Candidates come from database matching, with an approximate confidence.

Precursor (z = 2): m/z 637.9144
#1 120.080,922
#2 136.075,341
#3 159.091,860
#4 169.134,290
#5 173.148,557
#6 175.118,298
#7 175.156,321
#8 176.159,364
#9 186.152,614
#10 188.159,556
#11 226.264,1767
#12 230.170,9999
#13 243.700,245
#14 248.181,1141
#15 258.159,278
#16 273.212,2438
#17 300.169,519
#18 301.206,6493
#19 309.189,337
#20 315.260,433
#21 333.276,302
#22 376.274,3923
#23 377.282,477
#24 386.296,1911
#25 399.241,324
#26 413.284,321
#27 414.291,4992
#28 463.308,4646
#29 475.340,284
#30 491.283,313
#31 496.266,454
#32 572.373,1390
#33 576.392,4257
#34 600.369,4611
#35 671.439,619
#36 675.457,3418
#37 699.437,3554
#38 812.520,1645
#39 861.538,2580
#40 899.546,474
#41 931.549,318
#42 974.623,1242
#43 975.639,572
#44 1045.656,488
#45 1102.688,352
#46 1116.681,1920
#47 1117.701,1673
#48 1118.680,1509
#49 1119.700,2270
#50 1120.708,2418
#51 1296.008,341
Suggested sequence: [+229.1629]-ALWVISK[+229.1629]
Chance of being right: 99%
Mods: a TMT 6/10/11-plex tag on the N-terminus and a TMT 6/10/11-plex tag on K7
Theoretical neutral mass: 1273.8164 Da
Matched intensity: 73%
Cleavages seen: 6 of 6
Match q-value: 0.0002
Order taken from the database: none
Ions assigned:
| m/z | ion |
|---|---|
| 159.091 | immonium W |
| 230.170 | whole tag |
| 273.212 | a(1) |
| 300.169 | internal LW |
| 301.206 | b(1) |
| 376.274 | y(1) |
| 386.296 | a(2) |
| 399.241 | internal LWV |
| 414.291 | b(2) |
| 463.308 | y(2) |
| 572.373 | a(3) |
| 576.392 | y(3) |
| 600.369 | b(3) |
| 671.439 | a(4) |
| 675.457 | y(4) |
| 699.437 | b(4) |
| 812.520 | b(5) |
| 861.538 | y(5) |
| 899.546 | b(6) |
| 974.623 | y(6) |

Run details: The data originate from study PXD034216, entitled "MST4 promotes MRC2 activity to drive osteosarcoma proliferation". The sample comes from Homo sapiens. Sample conditions: strain: SaOS-2; material: osteosarcoma cells; tmt mix: MST4 overexpression and empty vector control, three replicates each. The digestion used trypsin. Spectra from Orbitrap Fusion, fragmentation method HCD.